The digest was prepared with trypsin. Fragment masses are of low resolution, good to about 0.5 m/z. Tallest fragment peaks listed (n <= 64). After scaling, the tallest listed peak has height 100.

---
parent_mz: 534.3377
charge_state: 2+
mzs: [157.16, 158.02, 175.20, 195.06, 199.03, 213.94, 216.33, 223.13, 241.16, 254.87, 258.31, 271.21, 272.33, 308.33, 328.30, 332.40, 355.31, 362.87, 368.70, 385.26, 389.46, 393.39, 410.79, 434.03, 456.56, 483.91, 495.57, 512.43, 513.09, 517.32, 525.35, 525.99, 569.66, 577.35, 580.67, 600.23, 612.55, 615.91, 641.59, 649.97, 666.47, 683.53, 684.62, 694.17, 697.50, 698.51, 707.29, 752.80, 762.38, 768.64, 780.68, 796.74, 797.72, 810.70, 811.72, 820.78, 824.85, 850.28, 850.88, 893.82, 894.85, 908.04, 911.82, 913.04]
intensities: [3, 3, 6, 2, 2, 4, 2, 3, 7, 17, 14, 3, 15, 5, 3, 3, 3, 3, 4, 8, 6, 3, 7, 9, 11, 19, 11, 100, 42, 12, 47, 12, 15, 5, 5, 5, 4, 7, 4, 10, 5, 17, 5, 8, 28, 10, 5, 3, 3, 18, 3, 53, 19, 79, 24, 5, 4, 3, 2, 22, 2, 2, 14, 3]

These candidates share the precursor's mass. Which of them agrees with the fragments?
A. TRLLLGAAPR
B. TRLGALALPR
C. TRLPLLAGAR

It is B, TRLGALALPR.

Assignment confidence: almost certain, 99%
Marked peaks: 175.20 y_1, 272.33 y_2, 385.26 y_3, 456.56 y_4, 569.66 y_5, 697.50 y_7, 810.70 y_8, 483.91 y_9^2, 258.31 b_2, 612.55 b_6, 683.53 b_7, 796.74 b_8, 893.82 b_9, 157.16 y_1-18, 241.16 b_2-17, 666.47 b_7-17, 768.64 a_8, 525.35 p-18^2, 684.62 b_7 M+1, 698.51 y_7 M+1, 797.72 b_8 M+1, 811.72 y_8 M+1, 894.85 b_9 M+1